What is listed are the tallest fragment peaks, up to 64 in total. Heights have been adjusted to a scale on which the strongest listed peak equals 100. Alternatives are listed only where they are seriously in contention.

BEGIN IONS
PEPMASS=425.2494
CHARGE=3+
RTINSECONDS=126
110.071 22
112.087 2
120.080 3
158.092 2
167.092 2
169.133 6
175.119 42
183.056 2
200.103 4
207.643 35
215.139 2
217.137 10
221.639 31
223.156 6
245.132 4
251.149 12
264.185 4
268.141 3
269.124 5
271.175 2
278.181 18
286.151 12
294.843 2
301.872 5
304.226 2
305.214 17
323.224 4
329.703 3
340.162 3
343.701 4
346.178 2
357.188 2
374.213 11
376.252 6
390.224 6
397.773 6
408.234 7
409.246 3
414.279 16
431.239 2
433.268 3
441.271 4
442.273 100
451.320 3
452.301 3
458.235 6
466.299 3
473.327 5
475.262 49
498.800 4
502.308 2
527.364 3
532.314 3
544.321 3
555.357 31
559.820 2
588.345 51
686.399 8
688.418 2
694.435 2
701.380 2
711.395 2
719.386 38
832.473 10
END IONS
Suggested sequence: [TMTpro]-HLMITAQR
How sure: 99%
Formula: C49[13C]7H97N15[15N]2O14S
Precursor error: -2.6 ppm
Explained intensity: 75%
Bond coverage: 6 of 7
From protein: Intermembrane lipid transfer protein VPS13D (VPS13D, Q5THJ4)
Matched peaks:
  175.119 y1
  374.213 y3
  475.262 y4
  588.345 y5
  719.386 y6
  832.473 y7
  442.273 b1
  221.639 b1++
  555.357 b2
  278.181 b2++
  686.399 b3
  343.701 b3++
  158.092 y1-NH3
  286.151 y2-NH3
  357.188 y3-NH3
  458.235 y4-NH3
  701.380 y6-H2O
  414.279 a1
  527.364 a2
  200.103 AQ internal
  215.139 IT internal
  217.137 LM-CO internal
  245.132 LM internal
  346.178 MIT internal
  110.071 imm H
  112.087 imm R-NH3
  305.214 intact tag

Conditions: Sample source (organism): Homo sapiens. Conditions of this sample: run type: fraction series; material: spinal cord tissue; extract: high-pH reversed-phase peptide fraction; fraction: 06. Protein digestion was performed with trypsin. Mass spectrometer Orbitrap Astral, fragmentation HCD.